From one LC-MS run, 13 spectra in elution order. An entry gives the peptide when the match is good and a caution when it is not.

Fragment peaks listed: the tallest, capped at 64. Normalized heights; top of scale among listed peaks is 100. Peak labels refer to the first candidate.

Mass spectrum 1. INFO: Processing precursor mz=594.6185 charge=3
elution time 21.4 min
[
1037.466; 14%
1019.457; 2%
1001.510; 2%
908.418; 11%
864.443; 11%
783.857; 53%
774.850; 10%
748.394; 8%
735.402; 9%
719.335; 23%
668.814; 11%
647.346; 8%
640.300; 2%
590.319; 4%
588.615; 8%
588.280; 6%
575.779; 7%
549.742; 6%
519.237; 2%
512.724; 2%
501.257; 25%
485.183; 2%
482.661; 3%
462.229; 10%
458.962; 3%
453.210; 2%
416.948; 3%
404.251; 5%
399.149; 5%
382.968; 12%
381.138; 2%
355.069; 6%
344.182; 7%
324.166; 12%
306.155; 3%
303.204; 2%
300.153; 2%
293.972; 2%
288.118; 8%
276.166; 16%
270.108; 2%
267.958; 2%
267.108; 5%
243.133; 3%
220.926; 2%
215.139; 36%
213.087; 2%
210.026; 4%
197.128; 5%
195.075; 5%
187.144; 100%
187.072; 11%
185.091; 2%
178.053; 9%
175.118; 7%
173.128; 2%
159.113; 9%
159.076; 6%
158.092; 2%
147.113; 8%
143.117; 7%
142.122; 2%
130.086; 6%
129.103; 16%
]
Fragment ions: 187.144 a2, 783.857 y14(2+), 215.139 b2, 719.335 y13(2+), 276.166 y2, 1037.466 y9, 187.072 int. GE, 668.814 y12(2+), 908.418 y8, 462.229 y4, 774.850 y14-H2O(2+), 748.394 y7, 288.118 int. ETG, 588.615 parent-H2O(3+) isotope, 647.346 y6, 175.118 y1, 344.182 b3, 575.779 y10(2+), 159.076 int. TG, 588.280 parent-H2O(3+), 197.128 b2-H2O, 243.133 int. LE, 519.237 y9(2+), 270.108 int. ETG-H2O, 300.153 int. GEI, 640.300 y11(2+), 158.092 y1-NH3, 1019.457 y9-H2O
First choice: TLETGEIEC(+57.02)TGKGETR as its M+1 isotope
Estimated confidence: 0.99

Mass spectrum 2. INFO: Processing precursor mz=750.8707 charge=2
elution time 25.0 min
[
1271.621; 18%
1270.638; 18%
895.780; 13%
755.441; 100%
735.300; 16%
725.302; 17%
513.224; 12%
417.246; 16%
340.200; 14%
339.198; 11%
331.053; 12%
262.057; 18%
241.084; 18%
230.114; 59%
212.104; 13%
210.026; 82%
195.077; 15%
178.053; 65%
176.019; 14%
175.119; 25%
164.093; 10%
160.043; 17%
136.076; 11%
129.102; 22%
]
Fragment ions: 755.441 y6, 230.114 b2, 175.119 y1, 1270.638 y10, 417.246 y3, 212.104 b2-H2O
First choice: TQEEEQPQLIER as its M+1 isotope
Estimated confidence: 0.75

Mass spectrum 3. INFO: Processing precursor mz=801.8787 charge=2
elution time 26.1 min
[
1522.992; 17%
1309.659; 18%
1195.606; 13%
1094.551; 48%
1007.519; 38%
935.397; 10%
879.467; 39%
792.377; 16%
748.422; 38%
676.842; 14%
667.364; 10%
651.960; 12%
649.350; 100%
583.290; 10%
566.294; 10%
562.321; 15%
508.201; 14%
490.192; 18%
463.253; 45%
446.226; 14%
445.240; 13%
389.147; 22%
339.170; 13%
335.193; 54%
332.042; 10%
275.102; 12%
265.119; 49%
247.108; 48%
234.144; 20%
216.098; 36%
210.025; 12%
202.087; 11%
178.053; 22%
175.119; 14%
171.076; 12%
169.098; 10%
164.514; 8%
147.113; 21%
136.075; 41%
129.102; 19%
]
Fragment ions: 649.350 y6, 335.193 y3, 265.119 a2, 1094.551 y10, 463.253 y4, 136.075 immonium Y, 879.467 y8, 748.422 y7, 1007.519 y9, 216.098 int. NT, 389.147 b3-H2O, 147.113 y1, 234.144 y2, 129.102 y1-H2O, 490.192 b4-H2O, 1309.659 y12, 792.377 parent-H2O(2+), 562.321 y5, 508.201 b4, 446.226 y4-NH3, 1195.606 y11, 445.240 y4-H2O, 275.102 b2-H2O, 935.397 b8-H2O
First choice: EYNTSQMVSVQTSK as its M+1 isotope
Estimated confidence: 0.99

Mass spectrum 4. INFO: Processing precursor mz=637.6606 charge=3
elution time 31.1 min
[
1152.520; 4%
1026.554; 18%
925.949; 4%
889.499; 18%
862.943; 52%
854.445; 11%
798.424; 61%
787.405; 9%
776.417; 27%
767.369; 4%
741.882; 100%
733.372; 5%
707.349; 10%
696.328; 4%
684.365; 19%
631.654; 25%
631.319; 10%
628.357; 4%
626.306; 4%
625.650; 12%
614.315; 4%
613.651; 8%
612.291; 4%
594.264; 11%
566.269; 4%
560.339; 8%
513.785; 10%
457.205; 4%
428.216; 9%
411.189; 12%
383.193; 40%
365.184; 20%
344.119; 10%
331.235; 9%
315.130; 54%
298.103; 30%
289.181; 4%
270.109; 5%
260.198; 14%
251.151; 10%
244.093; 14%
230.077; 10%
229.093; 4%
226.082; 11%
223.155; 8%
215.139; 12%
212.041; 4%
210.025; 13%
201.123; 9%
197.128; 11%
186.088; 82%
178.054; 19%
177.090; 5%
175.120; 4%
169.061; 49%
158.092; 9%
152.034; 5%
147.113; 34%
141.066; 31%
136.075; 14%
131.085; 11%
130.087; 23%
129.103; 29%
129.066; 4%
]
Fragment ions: 741.882 y14(2+), 186.088 b2, 798.424 y15(2+), 315.130 b3, 862.943 y16(2+), 169.061 b2-NH3, 147.113 y1, 298.103 b3-NH3, 129.103 y1-H2O, 776.417 y8, 631.654 parent-NH3(3+), 130.087 y1-NH3, 684.365 y13(2+), 889.499 y9, 1026.554 y10, 260.198 y2, 244.093 int. NE, 411.189 b4-NH3, 226.082 int. NE-H2O, 230.077 int. DN, 631.319 parent-H2O(3+), 344.119 int. DNN, 513.785 y10(2+), 251.151 int. LH, 331.235 y3, 428.216 b4, 158.092 a2, 201.123 int. IS, 223.155 int. LH-CO, 613.651 y17(3+), 560.339 y6, 733.372 y14-NH3(2+), 457.205 int. IDNN, 229.093 int. NN
First choice: ANEIDNNLHISESAAAIK as its M+1 isotope
Estimated confidence: 0.99

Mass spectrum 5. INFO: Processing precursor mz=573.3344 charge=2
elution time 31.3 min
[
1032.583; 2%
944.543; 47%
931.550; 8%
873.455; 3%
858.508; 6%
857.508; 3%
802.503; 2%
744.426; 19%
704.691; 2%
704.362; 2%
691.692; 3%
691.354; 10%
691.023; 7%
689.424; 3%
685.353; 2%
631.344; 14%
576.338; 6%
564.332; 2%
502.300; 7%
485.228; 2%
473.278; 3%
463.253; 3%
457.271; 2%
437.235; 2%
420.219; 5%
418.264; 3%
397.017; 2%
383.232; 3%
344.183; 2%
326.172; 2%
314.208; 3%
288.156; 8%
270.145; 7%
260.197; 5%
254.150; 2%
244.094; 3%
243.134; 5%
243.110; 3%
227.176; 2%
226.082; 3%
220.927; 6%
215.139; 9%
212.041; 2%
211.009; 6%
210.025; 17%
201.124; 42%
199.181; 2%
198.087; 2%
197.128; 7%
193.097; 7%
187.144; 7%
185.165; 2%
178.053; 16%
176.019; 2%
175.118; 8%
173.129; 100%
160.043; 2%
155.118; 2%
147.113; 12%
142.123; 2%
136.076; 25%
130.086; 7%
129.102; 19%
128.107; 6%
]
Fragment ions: 173.129 a2, 944.543 y8, 201.124 b2, 744.426 y6, 129.102 y1-H2O, 631.344 y5, 147.113 y1, 215.139 int. IE-CO, 288.156 b3, 502.300 y4, 270.145 b3-H2O, 130.086 y1-NH3, 858.508 y7 isotope, 260.197 y2, 243.134 int. IE, 383.232 b4-H2O, 857.508 y7, 226.082 int. EN-H2O, 314.208 int. SLI, 243.110 int. NQ, 244.094 int. EN, 199.181 int. LI-CO, 227.176 int. LI
First choice: TVSLIENQLK as its M+1 isotope
Estimated confidence: 0.99

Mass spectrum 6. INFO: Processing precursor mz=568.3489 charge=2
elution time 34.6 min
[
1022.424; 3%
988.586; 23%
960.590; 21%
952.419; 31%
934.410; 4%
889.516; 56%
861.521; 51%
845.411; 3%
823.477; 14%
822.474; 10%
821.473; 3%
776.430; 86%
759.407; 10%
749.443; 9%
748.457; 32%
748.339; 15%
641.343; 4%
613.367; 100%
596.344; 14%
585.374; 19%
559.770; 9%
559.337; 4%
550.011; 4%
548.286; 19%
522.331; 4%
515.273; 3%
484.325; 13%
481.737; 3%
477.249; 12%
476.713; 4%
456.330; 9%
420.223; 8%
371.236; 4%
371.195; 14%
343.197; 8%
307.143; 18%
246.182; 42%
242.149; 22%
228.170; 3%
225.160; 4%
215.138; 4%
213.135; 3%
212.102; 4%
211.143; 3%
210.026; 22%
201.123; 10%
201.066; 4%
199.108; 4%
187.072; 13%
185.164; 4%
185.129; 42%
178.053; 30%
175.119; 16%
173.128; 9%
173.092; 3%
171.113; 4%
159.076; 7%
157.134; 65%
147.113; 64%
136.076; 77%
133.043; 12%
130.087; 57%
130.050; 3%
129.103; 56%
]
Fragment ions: 613.367 b5, 776.430 b6, 136.076 immonium Y, 147.113 y1, 130.087 y1-NH3, 129.103 y1-H2O, 889.516 b7, 861.521 a7, 246.182 y2, 988.586 b8, 960.590 a8, 585.374 a5, 596.344 b5-NH3, 484.325 b4, 759.407 b6-NH3, 456.330 a4, 522.331 y4, 215.138 int. TL, 559.337 parent-NH3(2+), 228.170 y2-H2O
First choice: RTLIEYIVK as its M+1 isotope
Estimated confidence: 0.99

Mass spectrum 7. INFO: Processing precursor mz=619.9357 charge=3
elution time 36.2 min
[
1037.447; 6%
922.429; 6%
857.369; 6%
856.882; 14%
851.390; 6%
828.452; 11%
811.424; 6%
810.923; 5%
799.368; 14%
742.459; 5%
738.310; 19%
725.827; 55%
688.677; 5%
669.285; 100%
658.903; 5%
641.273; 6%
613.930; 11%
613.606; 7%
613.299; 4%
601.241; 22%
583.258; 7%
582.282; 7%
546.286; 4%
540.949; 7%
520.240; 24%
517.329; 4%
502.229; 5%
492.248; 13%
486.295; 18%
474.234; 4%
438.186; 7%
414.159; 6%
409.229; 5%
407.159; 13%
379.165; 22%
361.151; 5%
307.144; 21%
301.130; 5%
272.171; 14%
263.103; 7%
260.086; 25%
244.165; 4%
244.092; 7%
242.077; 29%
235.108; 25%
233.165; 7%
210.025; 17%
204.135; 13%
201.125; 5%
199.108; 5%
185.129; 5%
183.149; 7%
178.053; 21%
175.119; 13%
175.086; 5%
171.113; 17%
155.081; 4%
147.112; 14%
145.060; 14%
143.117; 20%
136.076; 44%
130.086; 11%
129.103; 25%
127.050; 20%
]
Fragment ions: 669.285 y11(2+), 725.827 y12(2+), 136.076 immonium Y, 242.077 b3-H2O, 235.108 int. DF-CO, 129.103 y1-H2O, 260.086 b3, 520.240 b5, 379.165 a4, 601.241 y4, 307.144 y2, 127.050 b2-H2O, 143.117 int. LG-CO, 738.310 y5, 171.113 int. LG, 856.882 y14(2+), 799.368 y13(2+), 147.112 y1, 145.060 b2, 492.248 a5, 407.159 b4, 613.930 parent-NH3(3+), 130.086 y1-NH3, 263.103 int. DF, 613.606 parent-H2O(3+), 438.186 y3, 244.092 int. DQ, 583.258 y9(2+), 922.429 y7, 1037.447 y8, 851.390 y6, 361.151 y5-NH3(2+), 502.229 b5-H2O, 301.130 y4(2+), 185.129 int. AI
First choice: GSDFLGDQDAIHYMC(+57.02)K as its M+1 isotope
Estimated confidence: 0.99

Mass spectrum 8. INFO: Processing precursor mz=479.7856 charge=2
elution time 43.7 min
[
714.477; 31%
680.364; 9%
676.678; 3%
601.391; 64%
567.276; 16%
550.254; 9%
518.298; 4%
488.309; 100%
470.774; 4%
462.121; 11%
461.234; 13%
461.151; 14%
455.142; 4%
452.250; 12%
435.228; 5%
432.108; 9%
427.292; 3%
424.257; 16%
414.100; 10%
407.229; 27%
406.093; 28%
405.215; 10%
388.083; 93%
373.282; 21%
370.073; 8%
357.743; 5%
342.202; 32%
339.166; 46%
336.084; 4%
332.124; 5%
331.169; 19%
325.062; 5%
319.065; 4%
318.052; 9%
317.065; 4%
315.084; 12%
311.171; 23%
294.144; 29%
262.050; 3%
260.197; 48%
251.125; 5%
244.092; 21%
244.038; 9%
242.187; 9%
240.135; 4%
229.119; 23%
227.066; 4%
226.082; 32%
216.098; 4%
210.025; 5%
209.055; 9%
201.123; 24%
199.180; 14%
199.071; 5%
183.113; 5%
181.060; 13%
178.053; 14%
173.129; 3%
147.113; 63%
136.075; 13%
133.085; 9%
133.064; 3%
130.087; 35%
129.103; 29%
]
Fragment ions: 488.309 y4, 601.391 y5, 147.113 y1, 260.197 y2, 339.166 b3-H2O, 130.087 y1-NH3, 342.202 int. LLD, 226.082 b2-H2O, 714.477 y6, 129.103 y1-H2O, 201.123 int. LD-CO, 229.119 int. LD, 373.282 y3, 244.092 b2, 567.276 b5-H2O, 452.250 b4-H2O, 680.364 b6-H2O, 242.187 y2-H2O, 357.743 y6(2+), 227.066 b2-NH3, 216.098 a2, 470.774 parent-NH3(2+)
First choice: ENLLDIIK as its M+1 isotope
Estimated confidence: 0.99

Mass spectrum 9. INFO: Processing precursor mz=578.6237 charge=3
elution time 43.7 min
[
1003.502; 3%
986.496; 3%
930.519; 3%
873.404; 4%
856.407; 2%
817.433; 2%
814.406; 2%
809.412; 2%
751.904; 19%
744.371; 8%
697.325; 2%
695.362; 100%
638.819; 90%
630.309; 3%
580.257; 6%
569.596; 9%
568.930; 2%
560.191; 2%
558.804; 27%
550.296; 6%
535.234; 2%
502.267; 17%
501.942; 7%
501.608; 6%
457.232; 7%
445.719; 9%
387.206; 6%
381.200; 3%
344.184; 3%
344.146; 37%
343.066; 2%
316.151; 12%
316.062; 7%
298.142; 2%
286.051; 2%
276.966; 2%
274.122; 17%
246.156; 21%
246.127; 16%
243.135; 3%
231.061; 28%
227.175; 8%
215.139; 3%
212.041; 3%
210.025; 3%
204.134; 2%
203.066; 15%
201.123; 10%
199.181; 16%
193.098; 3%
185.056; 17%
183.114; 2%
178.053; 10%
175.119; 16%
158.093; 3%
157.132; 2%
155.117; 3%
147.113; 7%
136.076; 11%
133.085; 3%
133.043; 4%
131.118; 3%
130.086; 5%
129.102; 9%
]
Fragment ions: 695.362 y11(2+), 638.819 y10(2+), 344.146 b3, 231.061 b2, 558.804 y9(2+), 246.156 y2, 751.904 y12(2+), 502.267 y8(2+), 274.122 int. LC(+57.02), 246.127 int. LC(+57.02)-CO, 199.181 int. IL-CO, 175.119 y1, 203.066 a2, 316.151 a3, 445.719 y7(2+), 227.175 int. IL, 457.232 b4, 501.942 y12(3+) isotope, 501.608 y12(3+), 387.206 int. ILC(+57.02), 550.296 y9-NH3(2+), 133.043 immonium C(cam), 873.404 y7-NH3, 986.496 y8-NH3, 630.309 y10-NH3(2+), 215.139 int. LE-CO, 243.135 int. LE, 344.184 int. LET, 381.200 y6(2+), 158.093 y1-NH3, 809.412 y13(2+)
First choice: DDILC(+57.02)LLETEREAR as its M+1 isotope
Estimated confidence: 0.99

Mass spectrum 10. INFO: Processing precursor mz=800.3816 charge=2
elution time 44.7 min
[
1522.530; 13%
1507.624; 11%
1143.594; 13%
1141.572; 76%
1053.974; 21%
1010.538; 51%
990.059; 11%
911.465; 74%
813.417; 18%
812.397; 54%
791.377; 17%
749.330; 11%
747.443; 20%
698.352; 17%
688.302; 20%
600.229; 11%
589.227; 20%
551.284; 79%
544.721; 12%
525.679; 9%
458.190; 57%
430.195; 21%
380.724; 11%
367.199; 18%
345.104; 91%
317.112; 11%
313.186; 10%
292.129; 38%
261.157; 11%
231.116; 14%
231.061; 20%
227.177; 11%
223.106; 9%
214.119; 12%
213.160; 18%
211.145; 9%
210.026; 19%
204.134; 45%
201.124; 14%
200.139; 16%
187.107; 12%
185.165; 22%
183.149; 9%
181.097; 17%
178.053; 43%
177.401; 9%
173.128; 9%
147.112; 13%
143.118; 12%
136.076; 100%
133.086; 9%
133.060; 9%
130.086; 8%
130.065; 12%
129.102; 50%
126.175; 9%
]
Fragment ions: 136.076 immonium Y, 345.104 b3, 551.284 y5, 1141.572 y10, 911.465 y8, 458.190 b4, 812.397 y7, 1010.538 y9, 129.102 y1-H2O, 204.134 y2, 430.195 a4, 231.061 b2, 589.227 b5, 688.302 b6, 367.199 y3, 791.377 parent-NH3(2+), 698.352 y6, 231.116 int. MV, 147.112 y1, 187.107 y2-NH3, 214.119 int. VN, 317.112 a3, 313.186 int. VVN, 130.086 y1-NH3
First choice: DDNIMVVNFPSYGK as its M+1 isotope
Estimated confidence: 0.99

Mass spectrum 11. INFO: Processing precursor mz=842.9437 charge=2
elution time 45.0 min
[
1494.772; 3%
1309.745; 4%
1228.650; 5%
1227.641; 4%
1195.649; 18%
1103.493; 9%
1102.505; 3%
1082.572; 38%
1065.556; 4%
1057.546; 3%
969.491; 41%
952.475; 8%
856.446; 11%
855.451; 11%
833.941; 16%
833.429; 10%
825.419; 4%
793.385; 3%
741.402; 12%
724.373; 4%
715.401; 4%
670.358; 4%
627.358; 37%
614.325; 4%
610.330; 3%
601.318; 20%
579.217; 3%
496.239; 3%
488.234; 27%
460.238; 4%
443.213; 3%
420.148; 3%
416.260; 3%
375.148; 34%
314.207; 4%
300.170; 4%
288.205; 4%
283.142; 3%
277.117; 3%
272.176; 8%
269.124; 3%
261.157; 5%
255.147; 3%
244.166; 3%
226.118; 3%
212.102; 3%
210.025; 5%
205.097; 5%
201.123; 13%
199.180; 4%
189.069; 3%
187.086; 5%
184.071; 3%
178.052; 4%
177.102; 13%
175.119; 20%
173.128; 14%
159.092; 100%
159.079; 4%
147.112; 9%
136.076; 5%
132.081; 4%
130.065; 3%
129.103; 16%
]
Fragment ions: 159.092 immonium W, 969.491 y9, 1082.572 y10, 627.358 y6, 375.148 b3, 488.234 b4, 175.119 y1, 601.318 b5, 1195.649 y11, 741.402 y7, 855.451 y8, 833.429 parent-NH3(2+), 272.176 int. WL-CO, 952.475 y9-NH3, 1065.556 y10-NH3, 300.170 int. WL, 288.205 y2, 724.373 y7-NH3, 460.238 a4, 189.069 b2, 610.330 y6-NH3, 269.124 int. PNG, 416.260 y4, 212.102 int. NP
First choice: GMWLIINNNPNGALR as its M+2 isotope
Estimated confidence: 0.99

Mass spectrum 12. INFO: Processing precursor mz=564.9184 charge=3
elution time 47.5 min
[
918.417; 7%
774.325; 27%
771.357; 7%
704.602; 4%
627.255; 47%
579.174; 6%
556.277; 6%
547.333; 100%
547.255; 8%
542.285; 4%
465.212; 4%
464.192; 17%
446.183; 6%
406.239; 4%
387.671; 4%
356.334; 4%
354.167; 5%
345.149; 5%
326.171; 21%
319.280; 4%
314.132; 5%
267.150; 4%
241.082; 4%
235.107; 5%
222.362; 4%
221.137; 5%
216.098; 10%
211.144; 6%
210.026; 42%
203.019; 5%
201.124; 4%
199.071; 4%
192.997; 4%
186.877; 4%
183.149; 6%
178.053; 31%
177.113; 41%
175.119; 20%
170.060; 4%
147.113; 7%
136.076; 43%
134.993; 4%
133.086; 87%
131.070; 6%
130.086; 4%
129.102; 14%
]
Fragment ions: 627.255 y4, 136.076 immonium Y, 774.325 y5, 326.171 int. PLD, 175.119 y1, 464.192 y3, 216.098 b2, 771.357 b7, 918.417 b8, 446.183 b4, 314.132 y4(2+), 199.071 b2-NH3, 387.671 y5(2+)
First choice: SQETPLDFFYC(+57.02)ER as its M+1 isotope
Estimated confidence: 0.99

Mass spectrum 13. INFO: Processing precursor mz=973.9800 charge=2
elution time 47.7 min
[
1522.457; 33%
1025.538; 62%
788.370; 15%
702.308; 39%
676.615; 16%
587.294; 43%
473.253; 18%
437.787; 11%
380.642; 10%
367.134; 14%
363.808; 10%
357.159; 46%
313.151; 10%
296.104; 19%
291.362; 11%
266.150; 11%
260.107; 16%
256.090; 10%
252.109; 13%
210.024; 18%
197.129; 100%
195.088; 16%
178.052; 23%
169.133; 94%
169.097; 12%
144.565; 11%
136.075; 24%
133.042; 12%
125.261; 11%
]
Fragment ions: 197.129 b2, 169.133 a2, 1025.538 y10, 357.159 int. PVC(+57.02), 587.294 y6, 702.308 y7, 136.075 immonium Y, 473.253 y4, 260.107 int. VC(+57.02), 195.088 int. GH, 367.134 int. DGGH, 252.109 int. GGH, 133.042 immonium C(cam), 313.151 int. TNP
First choice: VPVC(+57.02)YSTNPLLDGGHGFI as its M+1 isotope
Estimated confidence: 0.90

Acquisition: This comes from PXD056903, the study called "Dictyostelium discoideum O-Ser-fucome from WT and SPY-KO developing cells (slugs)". The sample derives from Dictyostelium discoideum. O-fucosylated proteins of Dictyostelium discoideum slugs were captured by immunoprecipitation with anti-O-Ser-fucose antibodies. Wild-type AX3 was compared with a spy knockout lacking the O-fucosyltransferase, using three biological replicates with three technical replicates each. Anti-FOS antibody bead immunoprecipitation from CHAPS lysate, elution with methylfucoside in urea, reduction, alkylation, LysC/trypsin digestion, C18 cleanup; nanoLC 75 min gradient, Q Exactive Plus, stepped HCD, top 20. Conditions of this sample: strain: AX3; genotype: wild type; treatment: immunoprecipitation with anti-O-Ser-fucose antibody; extract: anti-FOS immunoprecipitate. Digestion: trypsin. Instrument and fragmentation method: Q Exactive Plus, HCD.